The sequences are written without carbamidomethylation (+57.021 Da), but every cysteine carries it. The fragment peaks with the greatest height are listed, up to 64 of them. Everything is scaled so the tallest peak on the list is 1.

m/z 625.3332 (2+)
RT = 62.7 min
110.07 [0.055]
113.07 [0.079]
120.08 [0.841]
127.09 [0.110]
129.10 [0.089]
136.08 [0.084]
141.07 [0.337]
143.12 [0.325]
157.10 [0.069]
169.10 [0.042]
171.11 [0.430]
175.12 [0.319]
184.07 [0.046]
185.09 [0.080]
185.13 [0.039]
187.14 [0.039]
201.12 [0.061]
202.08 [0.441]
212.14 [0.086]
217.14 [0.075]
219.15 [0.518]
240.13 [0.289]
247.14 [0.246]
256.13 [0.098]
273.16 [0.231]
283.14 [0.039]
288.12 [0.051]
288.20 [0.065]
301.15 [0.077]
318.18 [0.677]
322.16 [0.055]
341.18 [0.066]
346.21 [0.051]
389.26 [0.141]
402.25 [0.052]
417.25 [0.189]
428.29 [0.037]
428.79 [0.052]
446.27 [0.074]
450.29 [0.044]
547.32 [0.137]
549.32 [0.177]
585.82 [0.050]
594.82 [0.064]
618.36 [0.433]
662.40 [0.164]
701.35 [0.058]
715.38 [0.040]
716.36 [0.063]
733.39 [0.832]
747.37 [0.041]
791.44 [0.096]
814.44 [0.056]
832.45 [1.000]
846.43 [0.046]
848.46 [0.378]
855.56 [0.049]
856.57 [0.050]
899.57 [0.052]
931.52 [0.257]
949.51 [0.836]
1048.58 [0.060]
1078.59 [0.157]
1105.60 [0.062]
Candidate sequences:
1. (+43.01)-TGVTGEIFQVR (confidence 75%)
Measured neutral mass: 1248.652 Da
Ions assigned: 175.12 is y1, 402.25 is y3, 549.32 is y4, 662.40 is y5, 791.44 is y6, 848.46 is y7, 949.51 is y8, 1048.58 is y9, 1105.60 is y10, 202.08 is b2, 301.15 is b3, 701.35 is b7, 184.07 is b2-H2O, 283.14 is b3-H2O, 273.16 is a3, 288.12 is internal TGE, 120.08 is imm(F)

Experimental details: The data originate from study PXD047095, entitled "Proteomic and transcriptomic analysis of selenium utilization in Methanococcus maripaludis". The sample was obtained from Methanococcus maripaludis. The study asks which genes and proteins of the methanogenic archaeon Methanococcus maripaludis respond to selenium supply. Five replicate cultures grown with selenite (culture 0) were serially passaged eight times in selenium-free medium (cultures 1 to 8), and the proteome and transcriptome of selenium-adequate and selenium-depleted cells were compared. Selenium sources and putative transporter mutants were further tested with a reporter strain. Sample details: strain: JJ (DSM 2067); genome: CP026606; material: cells; medium: McSe medium. The protease used was trypsin. Spectra were recorded on Q Exactive using HCD fragmentation.